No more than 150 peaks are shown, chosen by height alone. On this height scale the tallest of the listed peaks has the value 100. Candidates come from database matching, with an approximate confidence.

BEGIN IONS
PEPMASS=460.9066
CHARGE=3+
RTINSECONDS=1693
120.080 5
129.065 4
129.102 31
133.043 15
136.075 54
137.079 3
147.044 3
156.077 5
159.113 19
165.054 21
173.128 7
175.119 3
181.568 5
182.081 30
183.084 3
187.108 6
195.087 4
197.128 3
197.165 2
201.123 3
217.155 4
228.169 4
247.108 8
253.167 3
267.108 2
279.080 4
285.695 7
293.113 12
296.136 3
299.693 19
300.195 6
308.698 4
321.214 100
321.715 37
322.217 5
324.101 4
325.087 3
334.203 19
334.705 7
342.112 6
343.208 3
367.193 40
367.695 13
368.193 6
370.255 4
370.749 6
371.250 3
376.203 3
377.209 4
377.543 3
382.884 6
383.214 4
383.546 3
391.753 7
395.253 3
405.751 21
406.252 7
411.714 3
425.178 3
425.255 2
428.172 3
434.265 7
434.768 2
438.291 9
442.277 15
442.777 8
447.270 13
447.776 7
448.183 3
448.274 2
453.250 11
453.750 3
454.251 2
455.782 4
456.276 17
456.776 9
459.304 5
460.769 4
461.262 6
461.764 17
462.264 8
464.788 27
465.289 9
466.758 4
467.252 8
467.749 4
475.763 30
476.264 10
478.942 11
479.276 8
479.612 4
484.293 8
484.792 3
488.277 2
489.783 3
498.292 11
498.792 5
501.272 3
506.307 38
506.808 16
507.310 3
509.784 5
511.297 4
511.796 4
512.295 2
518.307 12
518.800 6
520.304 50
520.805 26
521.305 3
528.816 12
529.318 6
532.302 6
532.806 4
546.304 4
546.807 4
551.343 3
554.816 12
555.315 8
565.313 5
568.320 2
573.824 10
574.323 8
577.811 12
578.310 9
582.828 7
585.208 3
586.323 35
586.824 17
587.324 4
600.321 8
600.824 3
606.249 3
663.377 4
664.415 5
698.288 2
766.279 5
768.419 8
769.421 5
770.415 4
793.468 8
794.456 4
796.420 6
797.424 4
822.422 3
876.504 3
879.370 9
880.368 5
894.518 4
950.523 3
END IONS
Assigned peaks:
- 182.081: y1 +Y
- 342.112: y2 +C[Carbamidomethyl]
- 405.751: b7(2+)
- 456.276: b8(2+) +T
- 520.304: b9(2+) +Q
- 600.321: b10(2+) +C[Carbamidomethyl]
- 324.101: y2-H2O
- 253.167: b2-NH3
- 551.343: b5-NH3
- 793.468: b7-NH3
- 894.518: b8-NH3
- 447.270: b8-H2O(2+)
- 511.297: b9-H2O(2+)
- 133.043: imm C(cam)
- 136.075: imm Y
- 137.079: imm Y isotope
- 183.084: y1 isotope
- 406.252: b7(2+) isotope
- 447.776: b8-H2O(2+) isotope
- 448.274: b8-H2O(2+) 2nd isotope
- 456.776: b8(2+) isotope
- 511.796: b9-H2O(2+) isotope
- 512.295: b9-H2O(2+) 2nd isotope
- 520.805: b9(2+) isotope
- 521.305: b9(2+) 2nd isotope
- 600.824: b10(2+) isotope
Candidate: LRARAIETQC[Carbamidomethyl]Y
ID confidence: 90%
Molecular formula: C58H97N19O18S
Calculated monoisotopic mass: 1379.6980 Da
Mass error: +0.0 ppm
Share of listed intensity explained: 23%
Cleavages seen: 4 of 10
Protein match: Deaminated glutathione amidase (NIT1, Q86X76)
Position in protein: 242-252
Taxon: Homo sapiens
Residues the ladder does not order: L1-E7

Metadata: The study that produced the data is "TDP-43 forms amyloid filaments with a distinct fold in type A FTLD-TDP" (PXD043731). The sample under study is from Homo sapiens. Proteins were cut into peptides with chymotrypsin. Precursors were fragmented using HCD; instrument: Orbitrap Eclipse.